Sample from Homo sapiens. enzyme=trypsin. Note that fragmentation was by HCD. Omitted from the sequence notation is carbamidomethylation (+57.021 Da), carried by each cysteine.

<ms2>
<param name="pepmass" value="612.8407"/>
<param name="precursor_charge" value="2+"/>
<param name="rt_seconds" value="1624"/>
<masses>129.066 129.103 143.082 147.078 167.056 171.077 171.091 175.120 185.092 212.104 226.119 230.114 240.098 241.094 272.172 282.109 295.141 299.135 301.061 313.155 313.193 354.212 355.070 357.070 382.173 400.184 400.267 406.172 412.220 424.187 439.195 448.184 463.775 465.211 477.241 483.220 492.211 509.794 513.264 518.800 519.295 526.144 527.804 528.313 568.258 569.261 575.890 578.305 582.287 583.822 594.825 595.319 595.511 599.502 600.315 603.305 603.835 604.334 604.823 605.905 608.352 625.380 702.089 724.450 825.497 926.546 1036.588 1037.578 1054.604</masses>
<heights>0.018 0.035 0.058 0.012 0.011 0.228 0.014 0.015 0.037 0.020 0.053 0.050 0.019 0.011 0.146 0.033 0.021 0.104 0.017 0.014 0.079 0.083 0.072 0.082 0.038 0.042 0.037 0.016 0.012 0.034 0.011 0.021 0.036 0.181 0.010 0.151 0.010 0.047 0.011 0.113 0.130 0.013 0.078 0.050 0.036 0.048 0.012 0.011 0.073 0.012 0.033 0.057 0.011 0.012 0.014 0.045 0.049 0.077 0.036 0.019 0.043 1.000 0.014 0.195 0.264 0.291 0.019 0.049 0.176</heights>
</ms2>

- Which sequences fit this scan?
  (ac)-QQTTVPQKPR
P(correct): 0.99

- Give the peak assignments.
  175.120: y1+; 272.172: y2+; 400.267: y3+; 625.380: y5+; 313.193: y5++; 724.450: y6+; 825.497: y7+; 926.546: y8+; 463.775: y8++; 1054.604: y9+; 527.804: y9++; 171.077: b1+; 299.135: b2+; 400.184: b3+; 608.352: y5-NH3+; 354.212: y6-NH3++; 1036.588: y9-H2O+; 1037.578: y9-NH3+; 518.800: y9-H2O++; 519.295: y9-NH3++; 282.109: b2-NH3+; 382.173: b3-H2O+; 483.220: b4-H2O+; 582.287: b5-H2O+; 143.082: a1+; 603.835: prec-H2O++; 212.104: int QT-H2O; 226.119: int PQ; 230.114: int QT